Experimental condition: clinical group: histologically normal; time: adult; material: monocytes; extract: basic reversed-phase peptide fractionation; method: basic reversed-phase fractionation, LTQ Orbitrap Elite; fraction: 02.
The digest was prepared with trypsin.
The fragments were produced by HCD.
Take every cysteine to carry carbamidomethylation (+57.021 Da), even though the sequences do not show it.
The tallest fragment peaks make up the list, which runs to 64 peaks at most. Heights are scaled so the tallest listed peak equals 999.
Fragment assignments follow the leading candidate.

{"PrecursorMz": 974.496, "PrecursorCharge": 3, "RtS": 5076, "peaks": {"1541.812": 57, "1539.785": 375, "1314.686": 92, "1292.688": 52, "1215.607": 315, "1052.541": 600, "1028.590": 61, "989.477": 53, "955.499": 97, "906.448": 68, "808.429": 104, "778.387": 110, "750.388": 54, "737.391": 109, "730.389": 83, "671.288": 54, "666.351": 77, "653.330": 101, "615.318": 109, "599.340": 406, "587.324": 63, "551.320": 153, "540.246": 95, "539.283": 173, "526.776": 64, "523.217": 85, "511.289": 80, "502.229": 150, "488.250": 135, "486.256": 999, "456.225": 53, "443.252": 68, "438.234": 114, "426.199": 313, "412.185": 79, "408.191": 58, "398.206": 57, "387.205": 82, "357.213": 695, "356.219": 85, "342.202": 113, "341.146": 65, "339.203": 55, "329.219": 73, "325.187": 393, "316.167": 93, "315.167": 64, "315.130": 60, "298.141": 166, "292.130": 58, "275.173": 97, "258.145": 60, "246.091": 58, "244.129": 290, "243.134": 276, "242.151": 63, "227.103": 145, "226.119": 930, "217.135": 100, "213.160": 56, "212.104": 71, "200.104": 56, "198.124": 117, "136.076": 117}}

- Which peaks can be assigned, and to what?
  275.17 [y2], 438.23 [y3], 551.32 [y4], 666.35 [y5], 737.39 [y6], 808.43 [y7], 955.50 [y8], 1052.54 [y9], 526.78 [y9^2+], 1215.61 [y10], 1314.69 [y11], 1539.79 [y13], 244.13 [b2], 357.21 [b3], 486.26 [b4], 599.34 [b5], 730.39 [b6], 258.15 [y2-17], 226.12 [b2-18], 339.20 [b3-18], 329.22 [a3], 200.10 [int(AQ)], 212.10 [int(NP)], 213.16 [int(VL)], 227.10 [int(PE)], 242.15 [int(QL)], 243.13 [int(LE)], 246.09 [int(MN)], 292.13 [int(YQ)], 298.14 [int(PEA)], 316.17 [int(PFA)], 325.19 [int(PQV)], 341.15 [int(NPE)], 342.20 [int(VLE)], 356.22 [int(LEL)], 387.21 [int(PFAA)], 408.19 [int(YPF)], 412.19 [int(NPEA)], 426.20 [int(PEAQ)], 456.23 [int(LMNP)], 488.25 [int(PQVY)], 502.23 [int(PFAAD)], 539.28 [int(PEAQL)], 615.32 [int(PFAADL)], 136.08 [Imm-Y]

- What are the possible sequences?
  (+43.01)-TVLELMNPEAQLPQVYPFAADLYQK - 0.99

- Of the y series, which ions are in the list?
  y2, y3, y4, y5, y6, y7, y8, y9, y10, y11 and y13.

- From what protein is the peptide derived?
  Ras GTPase-activating-like protein IQGAP1 (IQGAP1, P46940), residues 407 to 431.

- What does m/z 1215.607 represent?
  Identity of m/z 1215.607: y10 - the last 10 residues (YPFAADLYQK), charge 1+.

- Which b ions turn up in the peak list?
  b2, b3, b4, b5 and b6.